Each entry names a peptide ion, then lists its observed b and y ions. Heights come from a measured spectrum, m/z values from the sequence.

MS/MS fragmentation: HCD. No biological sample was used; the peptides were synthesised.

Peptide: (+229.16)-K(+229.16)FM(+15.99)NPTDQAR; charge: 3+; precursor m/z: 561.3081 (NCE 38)
175.119;53 = y1,
246.156;5 = y2,
294.218;26 = b1++,
344.175;8 = y6++,
367.752;24 = b2++,
374.215;100 = y3,
441.270;11 = b3++,
489.242;12 = y4,
498.291;18 = b4++,
590.289;8 = y5,
597.341;5 = b6++,
654.855;22 = b7++,
687.342;41 = y6,
718.884;6 = b8++,
734.497;2 = b2,
754.403;2 = b9++,
801.385;13 = y7,
995.575;1 = b4,
1308.702;2 = b7

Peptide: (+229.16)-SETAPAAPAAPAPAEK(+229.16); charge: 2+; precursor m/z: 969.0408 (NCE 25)
317.202;3 = b1,
376.276;16 = y1,
446.245;12 = b2,
505.318;5 = y2,
540.816;3 = y9++,
547.292;17 = b3,
576.355;2 = y3,
618.330;86 = b4,
660.380;6 = y12++,
673.408;40 = y4,
695.898;2 = y13++,
715.382;3 = b5,
744.445;3 = y5,
786.419;23 = b6,
841.498;67 = y6,
857.457;100 = b7,
912.535;17 = y7,
954.509;3 = b8,
983.572;4 = y8,
1025.547;14 = b9,
1080.625;93 = y9,
1096.584;41 = b10,
1151.662;13 = y10,
1222.699;4 = y11,
1264.673;16 = b12,
1319.752;57 = y12,
1390.789;7 = y13,
1432.763;2 = b14,
1491.837;5 = y14,
1561.806;6 = b15,
1620.879;1 = y15

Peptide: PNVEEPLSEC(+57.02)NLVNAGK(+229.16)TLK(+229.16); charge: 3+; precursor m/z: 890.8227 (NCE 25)
212.103;14 = b2,
311.171;14 = b3,
376.276;3 = y1,
440.214;10 = b4,
569.257;28 = b5,
595.387;3 = y7++,
644.921;3 = y8++,
779.393;3 = b7,
838.500;7 = y11++,
903.021;7 = y12++,
946.537;17 = y13++,
1003.079;3 = y14++,
1051.606;100 = y15++,
1116.127;21 = y16++,
1180.648;17 = y17++,
1230.183;10 = y18++

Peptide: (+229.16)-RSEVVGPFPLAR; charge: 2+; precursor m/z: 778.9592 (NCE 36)
175.119;100 = y1,
246.156;8 = y2,
386.271;23 = b1,
429.256;15 = b6++,
477.782;15 = b7++,
478.290;8 = y9++,
551.316;46 = b8++,
599.843;23 = b9++,
602.346;23 = b3,
656.385;31 = b10++,
691.903;23 = b11++,
700.414;23 = y6,
701.414;23 = b4,
757.436;23 = y7,
800.483;15 = b5,
856.504;15 = y8,
857.504;23 = b6,
955.572;31 = y9,
1084.615;31 = y10,
1101.625;38 = b8,
1171.647;54 = y11,
1311.762;8 = b10,
1382.799;38 = b11

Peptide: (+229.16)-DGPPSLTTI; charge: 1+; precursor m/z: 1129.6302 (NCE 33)
233.150;2 = y2,
345.197;100 = b1,
402.219;87 = b2,
499.271;89 = b3,
596.324;8 = b4,
631.366;6 = y6,
683.356;94 = b5,
728.419;66 = y7,
785.440;21 = y8,
796.440;95 = b6,
897.488;64 = b7,
998.536;33 = b8

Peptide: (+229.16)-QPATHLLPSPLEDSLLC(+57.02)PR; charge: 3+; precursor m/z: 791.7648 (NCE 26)
272.172;2 = y2,
358.229;1 = b1,
382.716;51 = b5++,
432.202;4 = y3,
439.258;100 = b6++,
495.800;84 = b7++,
544.327;3 = b8++,
545.286;2 = y4,
587.843;9 = b9++,
600.308;15 = y10++,
627.366;5 = b4,
643.824;1 = y11++,
658.370;1 = y5,
692.350;34 = y12++,
745.403;5 = y6,
748.893;9 = y13++,
757.432;3 = b12++,
764.425;7 = b5,
814.946;6 = b13++,
858.462;2 = b14++,
860.429;4 = y7,
877.509;8 = b6,
971.546;1 = b16++,
989.472;2 = y8,
990.593;20 = b7,
1199.609;9 = y10,
1286.641;3 = y11,
1383.694;35 = y12,
1496.778;2 = y13

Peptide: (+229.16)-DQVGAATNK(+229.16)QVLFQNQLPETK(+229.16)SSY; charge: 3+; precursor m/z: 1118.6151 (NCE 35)
345.197;43 = b1,
472.250;2 = y6++,
473.256;40 = b2,
520.777;4 = y7++,
572.324;23 = b3,
629.346;15 = b4,
672.388;27 = b9++,
700.383;18 = b5,
713.403;15 = y4,
736.417;64 = b10++,
771.420;16 = b6,
785.951;55 = b11++,
814.451;24 = y5,
842.493;49 = b12++,
872.468;6 = b7,
916.028;19 = b13++,
943.493;5 = y6,
980.057;14 = b14++,
986.510;6 = b8,
1037.078;17 = b15++,
1040.546;100 = y7,
1101.108;15 = b16++,
1153.630;16 = y8,
1157.650;10 = b17++,
1281.689;4 = y9,
1327.731;2 = y19++,
1343.768;3 = b9,
1391.761;2 = y21++,
1395.732;6 = y10,
1471.827;4 = b10,
1523.790;3 = y11,
1570.895;3 = b11,
1670.859;3 = y12,
1683.979;2 = b12,
1783.943;1 = y13

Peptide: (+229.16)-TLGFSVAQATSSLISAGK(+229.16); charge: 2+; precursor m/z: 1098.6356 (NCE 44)
331.218;92 = b1,
376.276;34 = y1,
433.297;42 = y2,
444.302;46 = b2,
501.323;80 = b3,
504.334;26 = y3,
591.366;49 = y4,
648.392;68 = b4,
704.450;18 = y5,
735.424;100 = b5,
834.492;43 = b6,
904.567;9 = y7,
905.529;36 = b7,
991.599;6 = y8,
1033.588;22 = b8,
1092.646;6 = y9,
1104.625;9 = b9,
1163.683;4 = y10,
1205.673;5 = b10,
1292.705;2 = b11

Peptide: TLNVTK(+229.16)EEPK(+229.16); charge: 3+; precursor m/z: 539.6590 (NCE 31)
215.139;21 = b2,
237.168;5 = y2++,
329.182;19 = b3,
376.276;19 = y1,
428.250;6 = b4,
473.328;100 = y2,
529.298;4 = b5,
544.839;20 = y5++,
572.824;3 = b8++,
595.363;71 = y6++,
602.371;8 = y3,
644.897;25 = y7++,
701.919;80 = y8++,
731.414;21 = y4

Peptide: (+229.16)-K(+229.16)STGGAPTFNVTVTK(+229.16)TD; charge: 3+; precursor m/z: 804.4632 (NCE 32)
235.092;2 = y2,
294.218;2 = b1++,
337.734;2 = b2++,
388.258;4 = b3++,
416.768;4 = b4++,
445.279;24 = b5++,
480.798;68 = b6++,
529.324;14 = b7++,
579.848;72 = b8++,
587.428;8 = b1,
592.350;22 = y3,
653.382;35 = b9++,
693.398;57 = y4,
710.403;100 = b10++,
759.938;25 = b11++,
792.466;33 = y5,
810.461;9 = b12++,
832.529;3 = b4,
859.996;1 = b13++,
889.551;12 = b5,
893.514;62 = y6,
960.588;31 = b6,
992.583;14 = y7,
1106.625;13 = y8,
1158.688;6 = b8,
1253.694;5 = y9,
1305.757;2 = b9,
1354.742;2 = y10,
1419.800;3 = b10,
1451.794;3 = y11

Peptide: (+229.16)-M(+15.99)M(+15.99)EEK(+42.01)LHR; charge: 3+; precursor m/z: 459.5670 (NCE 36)
156.593;20 = y2++,
175.119;63 = y1,
213.135;13 = y3++,
298.187;20 = y4++,
312.178;88 = y2,
362.709;5 = y5++,
377.206;41 = b1,
425.262;100 = y3,
427.230;2 = y6++,
500.748;1 = y7++,
524.241;12 = b2,
595.367;55 = y4,
653.284;4 = b3,
724.410;18 = y5,
782.326;4 = b4,
853.453;5 = y6,
952.432;3 = b5

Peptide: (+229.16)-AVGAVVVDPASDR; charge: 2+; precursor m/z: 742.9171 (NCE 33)
175.119;16 = y1,
301.207;13 = b1,
400.276;9 = b2,
457.297;4 = b3,
528.334;12 = b4,
545.268;100 = y5,
627.403;14 = b5,
726.471;11 = b6,
759.363;1 = y7,
825.540;7 = b7,
858.432;1 = y8,
940.567;51 = b8,
957.500;1 = y9,
1085.559;6 = y11,
1184.627;3 = y12,
1310.715;2 = b12

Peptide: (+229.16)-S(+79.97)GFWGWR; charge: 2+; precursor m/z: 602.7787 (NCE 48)
175.119;100 = y1,
361.198;11 = y2,
397.169;8 = b1,
418.220;19 = y3,
454.190;3 = b2,
601.258;7 = b3,
604.299;14 = y4,
751.367;3 = y5,
808.389;6 = y6